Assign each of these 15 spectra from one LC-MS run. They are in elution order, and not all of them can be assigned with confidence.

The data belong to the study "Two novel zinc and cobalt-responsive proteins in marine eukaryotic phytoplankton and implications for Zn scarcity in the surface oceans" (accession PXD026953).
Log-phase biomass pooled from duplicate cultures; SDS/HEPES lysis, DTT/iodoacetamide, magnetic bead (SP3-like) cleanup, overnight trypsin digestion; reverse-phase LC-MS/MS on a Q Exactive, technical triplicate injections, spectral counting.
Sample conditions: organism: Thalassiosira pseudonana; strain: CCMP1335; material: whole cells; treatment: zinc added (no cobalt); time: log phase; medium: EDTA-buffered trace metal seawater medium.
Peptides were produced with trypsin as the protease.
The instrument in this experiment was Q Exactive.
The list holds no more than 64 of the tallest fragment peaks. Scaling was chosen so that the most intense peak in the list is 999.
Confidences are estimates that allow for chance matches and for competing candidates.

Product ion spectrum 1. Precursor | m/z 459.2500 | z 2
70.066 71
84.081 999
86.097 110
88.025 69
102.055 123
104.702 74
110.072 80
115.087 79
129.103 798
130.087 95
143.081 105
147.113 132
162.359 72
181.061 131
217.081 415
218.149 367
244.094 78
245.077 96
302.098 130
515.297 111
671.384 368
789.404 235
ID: unknown
Measured neutral mass: 916.485 Da

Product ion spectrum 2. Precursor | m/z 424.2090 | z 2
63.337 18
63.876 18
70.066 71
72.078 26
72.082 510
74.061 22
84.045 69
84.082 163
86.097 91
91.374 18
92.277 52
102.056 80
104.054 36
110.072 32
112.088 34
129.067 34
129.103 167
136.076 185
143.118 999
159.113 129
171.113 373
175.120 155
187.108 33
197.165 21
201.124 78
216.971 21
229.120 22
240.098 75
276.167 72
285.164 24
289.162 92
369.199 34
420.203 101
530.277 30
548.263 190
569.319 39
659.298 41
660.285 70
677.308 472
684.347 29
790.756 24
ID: AVEQMNR 90%
Chemical formula: C33H58N12O12S | Theoretical neutral mass: 846.4018 Da | Precursor mass error: +2.0 ppm | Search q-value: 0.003 | Measured neutral mass: 846.403 Da
Labelled peaks: 143.118 [a2]; 72.082 [imm V]; 677.308 [y5]; 171.113 [b2]; 548.263 [y4]; 175.120 [y1]; 420.203 [y3]; 289.162 [y2]; 102.056 [imm E]; 201.124 [int. VE-CO]; 660.285 [y5-NH3]; 84.045 [imm E-H2O]; 659.298 [y5-H2O]; 104.054 [imm M]; 112.088 [imm R-NH3]; 229.120 [int. VE]

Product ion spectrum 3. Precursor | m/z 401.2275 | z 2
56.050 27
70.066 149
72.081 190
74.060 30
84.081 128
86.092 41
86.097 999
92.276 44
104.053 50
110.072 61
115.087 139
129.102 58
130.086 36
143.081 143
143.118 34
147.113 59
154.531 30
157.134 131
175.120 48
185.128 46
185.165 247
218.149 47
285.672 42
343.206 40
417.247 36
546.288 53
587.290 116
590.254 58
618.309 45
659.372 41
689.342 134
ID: AALEAQAK 90%
Chemical formula: C34H60N10O12 | Theoretical neutral mass: 800.4392 Da | Precursor mass error: +1.5 ppm | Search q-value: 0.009 | Measured neutral mass: 800.440 Da
Labelled peaks: 86.097 [imm L/I]; 143.081 [b2]; 115.087 [a2]; 157.134 [int. AL-CO]; 84.081 [imm K-NH3]; 147.113 [y1]; 129.102 [y1-H2O]; 546.288 [y5]; 218.149 [y2]; 185.128 [int. AL]; 659.372 [y6]; 417.247 [y4]; 130.086 [y1-NH3]

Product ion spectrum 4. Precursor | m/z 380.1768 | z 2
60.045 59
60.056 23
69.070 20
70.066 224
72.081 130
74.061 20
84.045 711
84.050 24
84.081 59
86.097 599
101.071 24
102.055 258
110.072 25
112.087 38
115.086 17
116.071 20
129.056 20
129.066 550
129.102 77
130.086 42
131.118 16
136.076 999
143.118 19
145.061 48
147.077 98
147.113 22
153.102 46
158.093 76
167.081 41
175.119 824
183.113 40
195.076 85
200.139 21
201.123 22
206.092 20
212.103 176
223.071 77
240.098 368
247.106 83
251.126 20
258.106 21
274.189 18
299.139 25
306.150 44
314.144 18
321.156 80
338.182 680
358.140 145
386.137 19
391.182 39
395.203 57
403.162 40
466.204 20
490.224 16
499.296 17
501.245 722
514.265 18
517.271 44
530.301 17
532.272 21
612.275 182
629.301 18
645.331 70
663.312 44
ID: SGGYGYR 30%
Measured neutral mass: 758.339 Da
Labelled peaks: 136.076 [imm Y]; 175.119 [y1]; 338.182 [y2]; 321.156 [y2-NH3]; 158.093 [y1-NH3]; 60.045 [a1]; 395.203 [y3]; 145.061 [b2]; 112.087 [imm R-NH3]

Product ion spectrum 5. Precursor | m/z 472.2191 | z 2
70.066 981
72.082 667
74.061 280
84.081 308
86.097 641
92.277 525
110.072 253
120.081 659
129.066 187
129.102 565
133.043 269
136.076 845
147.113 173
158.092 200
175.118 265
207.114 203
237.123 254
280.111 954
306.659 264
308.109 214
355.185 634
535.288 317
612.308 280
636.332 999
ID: C(cam)FTGTTTR 65%
Measured neutral mass: 942.424 Da
Labelled peaks: 636.332 [y6]; 280.111 [a2]; 120.081 [imm F]; 535.288 [y5]; 74.061 [imm T]; 133.043 [a1]; 175.118 [y1]; 308.109 [b2]; 158.092 [y1-NH3]

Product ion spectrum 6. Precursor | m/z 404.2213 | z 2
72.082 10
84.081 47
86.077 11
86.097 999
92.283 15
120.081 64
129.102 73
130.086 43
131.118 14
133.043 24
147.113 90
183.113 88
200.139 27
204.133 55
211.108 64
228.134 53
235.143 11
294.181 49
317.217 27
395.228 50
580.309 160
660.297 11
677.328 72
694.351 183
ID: LNGQTFK 85%
Chemical formula: C36H58N10O11 | Theoretical neutral mass: 806.4287 Da | Precursor mass error: -0.7 ppm | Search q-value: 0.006 | Measured neutral mass: 806.428 Da
Labelled peaks: 86.097 [imm L/I]; 694.351 [y6]; 580.309 [y5]; 147.113 [y1]; 129.102 [y1-H2O]; 677.328 [y6-NH3]; 120.081 [imm F]; 211.108 [b2-NH3]; 228.134 [b2]; 395.228 [y3]; 294.181 [y2]; 84.081 [imm K-NH3]; 130.086 [y1-NH3]; 200.139 [a2]

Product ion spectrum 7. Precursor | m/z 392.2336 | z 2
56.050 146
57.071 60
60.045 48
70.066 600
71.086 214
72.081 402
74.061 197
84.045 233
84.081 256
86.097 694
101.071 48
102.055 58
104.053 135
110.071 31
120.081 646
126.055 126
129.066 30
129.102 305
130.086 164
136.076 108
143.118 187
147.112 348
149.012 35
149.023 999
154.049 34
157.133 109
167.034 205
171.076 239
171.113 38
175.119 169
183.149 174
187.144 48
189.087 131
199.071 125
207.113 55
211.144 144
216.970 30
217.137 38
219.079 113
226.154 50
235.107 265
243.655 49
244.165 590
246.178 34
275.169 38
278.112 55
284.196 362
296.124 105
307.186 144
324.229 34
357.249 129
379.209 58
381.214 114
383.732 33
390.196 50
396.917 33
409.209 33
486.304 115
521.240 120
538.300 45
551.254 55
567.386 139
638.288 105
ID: no confident match
Measured neutral mass: 782.453 Da

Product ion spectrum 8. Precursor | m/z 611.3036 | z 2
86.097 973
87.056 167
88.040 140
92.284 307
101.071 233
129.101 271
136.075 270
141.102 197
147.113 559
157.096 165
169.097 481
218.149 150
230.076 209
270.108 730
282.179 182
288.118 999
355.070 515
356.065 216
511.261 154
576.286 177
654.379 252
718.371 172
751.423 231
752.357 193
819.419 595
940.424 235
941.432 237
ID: APIVDSEYEAK 70%
Measured neutral mass: 1220.593 Da
Labelled peaks: 86.097 [imm L/I]; 147.113 [y1]; 169.097 [b2]; 129.101 [y1-H2O]; 136.075 [imm Y]; 941.432 [y8 iso1]; 940.424 [y8]; 141.102 [a2]; 282.179 [b3]; 218.149 [y2]; 88.040 [imm D]

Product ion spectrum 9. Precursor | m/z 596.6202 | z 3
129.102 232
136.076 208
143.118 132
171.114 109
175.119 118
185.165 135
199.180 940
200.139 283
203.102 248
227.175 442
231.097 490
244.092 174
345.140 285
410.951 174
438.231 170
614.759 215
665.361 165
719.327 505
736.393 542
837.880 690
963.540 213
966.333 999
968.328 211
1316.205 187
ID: unidentified
Measured neutral mass: 1786.839 Da

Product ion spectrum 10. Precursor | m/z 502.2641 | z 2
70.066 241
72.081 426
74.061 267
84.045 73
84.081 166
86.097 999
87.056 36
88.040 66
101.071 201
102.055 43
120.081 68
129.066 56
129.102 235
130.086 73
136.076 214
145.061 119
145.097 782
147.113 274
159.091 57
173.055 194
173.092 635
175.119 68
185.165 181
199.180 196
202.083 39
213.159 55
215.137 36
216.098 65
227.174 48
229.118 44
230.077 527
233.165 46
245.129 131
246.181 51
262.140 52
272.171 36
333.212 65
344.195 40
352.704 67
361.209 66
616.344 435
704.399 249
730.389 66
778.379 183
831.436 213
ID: TAQSQQNVK 45%
Measured neutral mass: 1002.514 Da
Labelled peaks: 145.097 [a2]; 173.092 [b2]; 616.344 [y5]; 72.081 [imm V]; 147.113 [y1]; 74.061 [a1]; 129.102 [y1-H2O]; 831.436 [y7]; 101.071 [imm Q]; 84.081 [imm K-NH3]; 84.045 [imm Q-NH3]; 130.086 [y1-NH3]; 246.181 [y2]; 87.056 [imm N]

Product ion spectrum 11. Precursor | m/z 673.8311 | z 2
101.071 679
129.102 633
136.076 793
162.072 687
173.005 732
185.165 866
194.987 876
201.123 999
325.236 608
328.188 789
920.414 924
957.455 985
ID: VLDVGC(cam)GIGGPM(ox)R 45%
Measured neutral mass: 1345.648 Da
Labelled peaks: 920.414 [y9]; 185.165 [a2]; 328.188 [b3]

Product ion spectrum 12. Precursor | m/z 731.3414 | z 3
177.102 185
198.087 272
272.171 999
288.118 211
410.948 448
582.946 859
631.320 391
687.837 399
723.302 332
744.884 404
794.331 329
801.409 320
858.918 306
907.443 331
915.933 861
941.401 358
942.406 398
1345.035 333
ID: not identified
Measured neutral mass: 2191.002 Da

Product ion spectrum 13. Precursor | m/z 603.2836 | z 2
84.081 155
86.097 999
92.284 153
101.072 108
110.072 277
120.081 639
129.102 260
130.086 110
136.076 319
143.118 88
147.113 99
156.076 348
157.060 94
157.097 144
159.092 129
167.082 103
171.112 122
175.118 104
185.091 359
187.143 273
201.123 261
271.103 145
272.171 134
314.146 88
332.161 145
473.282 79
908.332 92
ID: none found
Measured neutral mass: 1204.553 Da

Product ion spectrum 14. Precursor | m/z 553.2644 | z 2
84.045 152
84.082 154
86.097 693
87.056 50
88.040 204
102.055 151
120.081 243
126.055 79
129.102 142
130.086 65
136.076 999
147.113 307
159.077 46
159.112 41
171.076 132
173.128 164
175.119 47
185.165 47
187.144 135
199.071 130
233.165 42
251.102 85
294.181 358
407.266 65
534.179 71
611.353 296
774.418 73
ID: ESDYGFIFK 95%
Chemical formula: C53H72N10O16 | Theoretical neutral mass: 1104.5128 Da | Precursor mass error: +1.3 ppm | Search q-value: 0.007 | Measured neutral mass: 1104.514 Da
Labelled peaks: 136.076 [imm Y]; 86.097 [imm L/I]; 294.181 [y2]; 147.113 [y1]; 611.353 [y5]; 120.081 [imm F]; 88.040 [imm D]; 84.082 [imm K-NH3]; 84.045 [imm E-H2O]; 102.055 [a1]; 129.102 [y1-H2O]; 199.071 [b2-H2O]; 774.418 [y6]; 534.179 [b5-H2O]; 407.266 [y3]; 130.086 [y1-NH3]

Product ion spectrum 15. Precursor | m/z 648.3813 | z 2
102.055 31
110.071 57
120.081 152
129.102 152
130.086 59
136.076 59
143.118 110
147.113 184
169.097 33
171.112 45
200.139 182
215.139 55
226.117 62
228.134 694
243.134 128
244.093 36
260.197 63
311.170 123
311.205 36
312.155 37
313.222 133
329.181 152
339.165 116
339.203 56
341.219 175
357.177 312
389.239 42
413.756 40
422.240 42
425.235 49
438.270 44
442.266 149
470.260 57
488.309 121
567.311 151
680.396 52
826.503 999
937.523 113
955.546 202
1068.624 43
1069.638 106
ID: GGILEPAGIVEIK 99%
Chemical formula: C59H102N14O18 | Theoretical neutral mass: 1294.7497 Da | Precursor mass error: -1.2 ppm | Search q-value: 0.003 | Measured neutral mass: 1294.748 Da
Labelled peaks: 826.503 [y8]; 228.134 [b3]; 955.546 [y9]; 147.113 [y1]; 200.139 [a3]; 341.219 [b4]; 129.102 [y1-H2O]; 567.311 [b6]; 442.266 [a5]; 313.222 [a4]; 243.134 [int. LE]; 488.309 [y4]; 143.118 [int. GI-CO]; 260.197 [y2]; 226.117 [int. PAG]; 130.086 [y1-NH3]; 470.260 [b5]; 339.203 [int. PAGI]; 215.139 [int. LE-CO]; 171.112 [int. GI]; 438.270 [int. PAGIV]; 1068.624 [y10]; 389.239 [y3]; 413.756 [y8++]; 169.097 [int. PA]; 102.055 [imm E]